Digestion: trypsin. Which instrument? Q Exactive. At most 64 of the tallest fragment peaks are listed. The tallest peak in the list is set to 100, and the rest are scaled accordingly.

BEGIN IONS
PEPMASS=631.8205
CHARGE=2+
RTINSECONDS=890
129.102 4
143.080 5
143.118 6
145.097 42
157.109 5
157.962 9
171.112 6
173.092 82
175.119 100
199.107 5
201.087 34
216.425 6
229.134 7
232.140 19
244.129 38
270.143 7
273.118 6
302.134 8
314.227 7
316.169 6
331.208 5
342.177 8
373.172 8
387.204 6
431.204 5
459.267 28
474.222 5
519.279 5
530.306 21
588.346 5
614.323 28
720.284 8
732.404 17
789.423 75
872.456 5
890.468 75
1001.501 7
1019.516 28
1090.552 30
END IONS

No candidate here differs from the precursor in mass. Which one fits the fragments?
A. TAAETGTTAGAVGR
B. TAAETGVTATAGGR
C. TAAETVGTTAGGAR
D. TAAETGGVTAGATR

Chosen: A (TAAETGTTAGAVGR).

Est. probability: 0.99
Peak assignments: 175.119 (y1), 232.140 (y2), 331.208 (y3), 459.267 (y5), 530.306 (y6), 732.404 (y8), 789.423 (y9), 890.468 (y10), 1019.516 (y11), 1090.552 (y12), 173.092 (b2), 244.129 (b3), 373.172 (b4), 474.222 (b5), 157.109 (y1-H2O), 614.323 (y7-NH3), 872.456 (y10-H2O), 1001.501 (y11-H2O), 145.097 (a2), 143.080 (int AA), 143.118 (int AV-CO), 171.112 (int AV), 201.087 (int AE), 302.134 (int AET)